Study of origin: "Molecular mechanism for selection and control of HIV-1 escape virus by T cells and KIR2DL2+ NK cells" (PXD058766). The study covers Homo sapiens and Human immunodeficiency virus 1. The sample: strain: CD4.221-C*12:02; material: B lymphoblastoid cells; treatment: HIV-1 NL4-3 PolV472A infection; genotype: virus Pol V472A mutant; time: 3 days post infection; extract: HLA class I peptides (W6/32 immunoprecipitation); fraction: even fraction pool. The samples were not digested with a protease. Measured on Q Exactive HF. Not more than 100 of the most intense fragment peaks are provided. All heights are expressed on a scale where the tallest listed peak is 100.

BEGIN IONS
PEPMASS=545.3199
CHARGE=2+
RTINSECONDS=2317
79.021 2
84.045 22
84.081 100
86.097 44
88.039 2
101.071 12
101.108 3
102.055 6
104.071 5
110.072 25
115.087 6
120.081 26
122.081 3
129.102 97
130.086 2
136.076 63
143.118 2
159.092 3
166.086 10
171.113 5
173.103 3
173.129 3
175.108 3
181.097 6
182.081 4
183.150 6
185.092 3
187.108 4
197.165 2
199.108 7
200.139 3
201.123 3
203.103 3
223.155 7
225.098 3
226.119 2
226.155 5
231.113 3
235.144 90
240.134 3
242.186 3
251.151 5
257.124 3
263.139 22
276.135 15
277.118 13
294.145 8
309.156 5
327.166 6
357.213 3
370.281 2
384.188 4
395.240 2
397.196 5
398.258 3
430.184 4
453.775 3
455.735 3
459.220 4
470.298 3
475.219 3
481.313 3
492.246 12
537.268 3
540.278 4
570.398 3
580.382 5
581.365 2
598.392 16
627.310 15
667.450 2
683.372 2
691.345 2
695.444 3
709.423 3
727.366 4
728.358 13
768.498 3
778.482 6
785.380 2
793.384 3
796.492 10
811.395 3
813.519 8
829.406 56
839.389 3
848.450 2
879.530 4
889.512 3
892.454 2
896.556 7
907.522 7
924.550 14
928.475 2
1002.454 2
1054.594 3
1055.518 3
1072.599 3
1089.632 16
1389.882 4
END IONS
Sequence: KIKEVPTQF
ID confidence: 0.99
Modifications: none
Elemental formula: C51H84N12O14
Theoretical neutral mass: 1088.6230 Da
Precursor mass error: +2.1 ppm
Matched intensity: 41%
Bonds covered: 6 of 8
Taxon: Homo sapiens
Precursor neutral mass: 1088.625 Da
Order not fixed by the main ion series: K1-I2, E4-V5
Fragment ions:
- E-H2O immonium, 84.045
- K-NH3 immonium, 84.081
- L/I immonium, 86.097
- Q immonium, 101.071
- a1, 101.108
- E immonium, 102.055
- F immonium, 120.081
- y1, 166.086
- b2, 242.186
- y2-H2O, 276.135
- y2-NH3, 277.118
- y2, 294.145
- int PTQ-H2O, 309.156
- int PTQ, 327.166
- int KEV, 357.213
- b3, 370.281
- b8-H2O^2, 453.775
- int IKEV, 470.298
- y4-NH3, 475.219
- b4-H2O, 481.313
- y4, 492.246
- a5, 570.398
- b5-H2O, 580.382
- b5-NH3, 581.365
- b5, 598.392
- a6, 667.450
- b6, 695.444
- a7, 768.498
- b7-H2O, 778.482
- b7, 796.492
- y7, 848.450
- a8, 896.556
- b8-NH3, 907.522
- b8, 924.550
- precursor, 1089.632
Another precursor seems to contribute: YVTTSTRTY (2+, m/z 546.27): y1 182.081, b2 263.139, y4 540.278, y5 627.310, y6 728.358, y7 829.406, y8 928.475